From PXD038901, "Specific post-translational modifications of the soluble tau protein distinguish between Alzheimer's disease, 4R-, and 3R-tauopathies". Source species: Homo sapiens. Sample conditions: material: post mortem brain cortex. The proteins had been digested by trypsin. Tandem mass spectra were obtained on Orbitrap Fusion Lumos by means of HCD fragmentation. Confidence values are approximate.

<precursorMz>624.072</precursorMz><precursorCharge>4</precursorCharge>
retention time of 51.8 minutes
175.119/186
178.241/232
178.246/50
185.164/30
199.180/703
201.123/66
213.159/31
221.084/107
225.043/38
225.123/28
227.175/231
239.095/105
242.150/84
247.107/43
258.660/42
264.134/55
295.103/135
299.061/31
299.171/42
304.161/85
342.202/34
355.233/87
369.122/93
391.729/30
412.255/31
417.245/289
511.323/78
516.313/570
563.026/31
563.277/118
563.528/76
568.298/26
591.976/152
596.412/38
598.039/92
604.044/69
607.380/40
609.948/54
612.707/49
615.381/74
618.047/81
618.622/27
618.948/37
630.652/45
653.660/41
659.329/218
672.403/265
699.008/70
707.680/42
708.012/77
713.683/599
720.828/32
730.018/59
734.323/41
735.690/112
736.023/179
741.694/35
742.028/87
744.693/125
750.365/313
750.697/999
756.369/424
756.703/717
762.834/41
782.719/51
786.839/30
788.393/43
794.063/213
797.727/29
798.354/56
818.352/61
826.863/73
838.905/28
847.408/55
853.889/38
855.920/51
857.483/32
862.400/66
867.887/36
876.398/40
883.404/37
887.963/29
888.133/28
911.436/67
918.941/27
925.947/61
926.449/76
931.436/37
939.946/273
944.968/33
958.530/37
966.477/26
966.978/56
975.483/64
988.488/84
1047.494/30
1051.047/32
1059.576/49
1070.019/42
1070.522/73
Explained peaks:
175.12,y1
304.16,y2
417.25,y3
516.31,y4
258.66,y4(2+)
615.38,y5
672.40,y6
857.48,y8
958.53,y9
1059.58,y10
568.30,y15(3+)
591.98,y16(3+)
944.97,y17(2+)
988.49,y18(2+)
659.33,y18(3+)
1070.02,y19(2+)
713.68,y19(3+)
756.37,y20(3+)
794.06,y21(3+)
227.18,b2
355.23,b3
847.41,b15(2+)
911.44,b16(2+)
939.95,b17(2+)
391.73,y7-H2O(2+)
931.44,b17-NH3(2+)
199.18,a2
185.16,VL-CO internal
213.16,VL internal
242.15,LQ internal
342.20,VLE internal
756.70,y20(3+)+i
1070.52,y19(2+)+i
Proposed peptide: LLQYSDALEHLLTTGQGVVLER, carrying a calcium ion in place of two protons (+37.947 Da) at an undetermined site [0.90]
Measured neutral mass: 2492.259 Da